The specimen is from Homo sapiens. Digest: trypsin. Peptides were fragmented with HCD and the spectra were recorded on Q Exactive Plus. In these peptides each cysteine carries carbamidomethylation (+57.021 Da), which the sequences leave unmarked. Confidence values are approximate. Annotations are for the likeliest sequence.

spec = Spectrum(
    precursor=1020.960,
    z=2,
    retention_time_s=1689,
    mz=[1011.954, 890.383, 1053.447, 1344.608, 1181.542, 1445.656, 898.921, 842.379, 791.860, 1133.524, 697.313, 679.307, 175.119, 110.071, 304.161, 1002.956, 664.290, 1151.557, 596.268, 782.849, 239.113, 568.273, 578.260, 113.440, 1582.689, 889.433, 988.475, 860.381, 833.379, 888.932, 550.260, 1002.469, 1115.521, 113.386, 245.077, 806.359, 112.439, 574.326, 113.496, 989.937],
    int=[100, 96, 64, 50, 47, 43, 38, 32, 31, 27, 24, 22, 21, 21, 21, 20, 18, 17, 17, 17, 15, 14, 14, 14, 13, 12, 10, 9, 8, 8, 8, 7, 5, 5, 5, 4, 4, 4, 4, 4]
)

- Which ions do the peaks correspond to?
  175.12 = y1 +R, 304.16 = y2 +E, 664.29 = y6, 890.38 = y8 +PE, 1053.45 = y9 +Y, 1181.54 = y10 +K, 1344.61 = y11 +Y, 1445.66 = y12 +T, 791.86 = y13++ +H, 842.38 = y14++ +T, 898.92 = y15++ +I, 245.08 = b2 +ED, 596.27 = b5 +ITH, 697.31 = b6 +T, 860.38 = b7 +Y, 988.48 = b8 +K, 782.85 = y13-H2O++, 833.38 = y14-H2O++, 578.26 = b5-H2O, 679.31 = b6-H2O, 1133.52 = b9-H2O, 568.27 = a5, 1011.95 = parent-H2O++, 239.11 = TH internal, 110.07 = immonium H

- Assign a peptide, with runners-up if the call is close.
  EDITHTYKYPEGSSEER - 0.99

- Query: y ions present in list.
  y1, y2, y6, y8, y9, y10, y11, y12, y13, y14 and y15.

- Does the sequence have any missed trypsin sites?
  1, located after K8.

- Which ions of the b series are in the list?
  b2, b5, b6, b7 and b8.